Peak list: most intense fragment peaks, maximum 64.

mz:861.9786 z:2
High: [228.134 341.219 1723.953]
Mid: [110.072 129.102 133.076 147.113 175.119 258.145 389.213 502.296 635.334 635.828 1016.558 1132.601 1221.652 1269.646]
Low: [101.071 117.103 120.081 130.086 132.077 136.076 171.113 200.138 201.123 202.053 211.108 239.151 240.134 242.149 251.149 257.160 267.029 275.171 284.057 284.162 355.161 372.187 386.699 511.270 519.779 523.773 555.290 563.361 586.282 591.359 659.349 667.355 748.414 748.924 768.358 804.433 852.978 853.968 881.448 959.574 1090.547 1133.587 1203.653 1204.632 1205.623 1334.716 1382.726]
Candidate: VQLLHSQNTSLLNQK
Match probability: 50%
Not ruled out: VQLLHSQNTSLINQK (50%)
These differ only by I and L, which have the same mass.
Observed mass: 1721.943 Da
What each peak is (best match):
- y1, 147.113
- y2, 275.171
- y3, 389.213
- y4, 502.296
- y10, 1132.601
- y11, 1269.646
- y11++, 635.334
- y12, 1382.726
- y13++, 748.414
- b2, 228.134
- b3, 341.219
- b5, 591.359
- b9++, 511.270
- b11, 1221.652
- b12, 1334.716
- y1-H2O, 129.102
- y1-NH3, 130.086
- y2-H2O, 257.160
- y2-NH3, 258.145
- y3-NH3, 372.187
- b2-NH3, 211.108
- b10-H2O, 1090.547
- b11-H2O, 1203.653
- b11-NH3, 1204.632
- b12-NH3++, 659.349
- a2, 200.138
- a5, 563.361
- parent-H2O++, 852.978
- internal SL, 201.123
- internal QL, 242.149
- internal LH, 251.149
- imm. Q, 101.071
- imm. H, 110.072

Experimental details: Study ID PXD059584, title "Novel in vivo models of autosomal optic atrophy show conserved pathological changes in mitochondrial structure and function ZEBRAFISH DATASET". The sample was sourced from Danio rerio. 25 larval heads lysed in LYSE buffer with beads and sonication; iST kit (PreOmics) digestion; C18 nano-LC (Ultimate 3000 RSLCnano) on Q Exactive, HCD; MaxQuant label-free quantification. The protease here was trypsin. Tandem mass spectra were obtained on Q Exactive. Fragment m/z values are singly charged equivalents where a charge could be assigned, and as recorded otherwise.